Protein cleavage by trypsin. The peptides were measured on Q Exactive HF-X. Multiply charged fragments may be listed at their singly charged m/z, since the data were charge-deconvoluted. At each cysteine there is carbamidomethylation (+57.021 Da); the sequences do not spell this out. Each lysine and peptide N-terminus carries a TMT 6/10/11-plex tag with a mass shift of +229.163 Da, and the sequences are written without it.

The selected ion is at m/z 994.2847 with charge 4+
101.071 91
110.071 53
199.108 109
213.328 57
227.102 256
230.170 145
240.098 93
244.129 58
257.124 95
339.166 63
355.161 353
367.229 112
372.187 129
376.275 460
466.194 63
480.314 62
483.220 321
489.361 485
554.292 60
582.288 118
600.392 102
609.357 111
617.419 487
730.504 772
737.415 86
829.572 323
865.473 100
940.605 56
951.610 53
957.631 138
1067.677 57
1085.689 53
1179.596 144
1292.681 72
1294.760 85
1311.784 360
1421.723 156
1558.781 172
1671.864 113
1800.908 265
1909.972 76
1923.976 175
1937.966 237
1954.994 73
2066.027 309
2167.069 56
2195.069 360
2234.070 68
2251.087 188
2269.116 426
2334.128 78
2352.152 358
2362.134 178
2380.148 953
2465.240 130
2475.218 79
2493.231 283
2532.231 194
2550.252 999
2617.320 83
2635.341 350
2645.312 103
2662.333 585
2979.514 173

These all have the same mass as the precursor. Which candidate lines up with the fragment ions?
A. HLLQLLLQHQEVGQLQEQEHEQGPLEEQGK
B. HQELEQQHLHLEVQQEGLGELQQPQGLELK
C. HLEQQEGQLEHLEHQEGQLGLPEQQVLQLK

C, which is HLEQQEGQLEHLEHQEGQLGLPEQQVLQLK.

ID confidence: 0.99
Fragment matches: 101.071 imm Q | 110.071 imm H | 199.108 int. PE-28 | 227.102 int. PE | 230.170 intact tag | 257.124 int. QQ | 355.161 int. PEQ | 367.229 b1 | 376.275 y1 | 480.314 b2 | 483.220 int. PEQQ | 489.361 y2 | 582.288 int. PEQQV | 600.392 y3-17 | 609.357 b3 | 617.419 y3 | 730.504 y4 | 737.415 b4 | 829.572 y5 | 865.473 b5 | 940.605 y6-17 | 957.631 y6 | 1085.689 y7 | 1179.596 b8 | 1292.681 b9 | 1294.760 y9-17 | 1311.784 y9 | 1421.723 b10 | 1558.781 b11 | 1671.864 b12 | 1800.908 b13 | 1909.972 a14 | 1937.966 b14 | 2066.027 b15 | 2167.069 a16 | 2195.069 b16 | 2234.070 b17-18 | 2352.152 a18 | 2362.134 b18-18 | 2380.148 b18 | 2465.240 a19 | 2475.218 b19-18 | 2493.231 b19 | 2532.231 b20-18 | 2550.252 b20 | 2645.312 b21-18